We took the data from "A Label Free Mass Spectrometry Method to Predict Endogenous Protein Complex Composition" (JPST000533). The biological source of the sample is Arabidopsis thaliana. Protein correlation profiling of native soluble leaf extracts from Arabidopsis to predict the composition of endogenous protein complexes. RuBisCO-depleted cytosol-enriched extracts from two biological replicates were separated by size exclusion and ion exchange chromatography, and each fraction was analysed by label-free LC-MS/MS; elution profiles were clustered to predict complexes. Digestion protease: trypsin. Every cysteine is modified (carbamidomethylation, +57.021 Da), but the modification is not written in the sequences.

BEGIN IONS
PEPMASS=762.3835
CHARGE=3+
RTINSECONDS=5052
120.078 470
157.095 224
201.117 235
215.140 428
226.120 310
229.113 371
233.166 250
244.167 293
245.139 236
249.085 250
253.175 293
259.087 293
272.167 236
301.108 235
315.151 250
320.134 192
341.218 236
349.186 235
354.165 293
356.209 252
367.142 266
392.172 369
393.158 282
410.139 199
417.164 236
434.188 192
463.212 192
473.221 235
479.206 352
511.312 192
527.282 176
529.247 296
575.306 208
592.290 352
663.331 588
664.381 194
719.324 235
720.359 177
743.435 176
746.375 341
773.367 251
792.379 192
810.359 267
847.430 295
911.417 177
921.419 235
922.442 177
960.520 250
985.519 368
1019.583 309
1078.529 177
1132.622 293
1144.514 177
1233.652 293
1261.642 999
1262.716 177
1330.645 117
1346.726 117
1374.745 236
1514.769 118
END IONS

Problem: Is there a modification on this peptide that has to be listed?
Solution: Yes. Modification list: oxidation on M13.

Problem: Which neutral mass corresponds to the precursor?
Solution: The expression (m/z − 1.00728) × 3 evaluates to 2284.129 Da.

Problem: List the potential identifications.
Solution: VLQMLRDEFELTM(+15.99)ALSGCR (99%)

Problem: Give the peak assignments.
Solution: 1261.642: b10; 663.331: y6; 392.172: y3; 985.519: b8; 479.206: y4; 592.290: y5; 847.430: b14^2; 810.359: y7; 341.218: b3; 911.417: y8

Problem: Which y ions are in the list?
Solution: y3, y4, y5, y6, y7 and y8.

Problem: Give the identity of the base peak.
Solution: The annotation at m/z 1261.642 is b10, which stands for the first 10 residues (VLQMLRDEFE), charge 1+.

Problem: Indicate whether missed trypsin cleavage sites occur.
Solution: The missed-cleavage count is 1, with no cut after R6.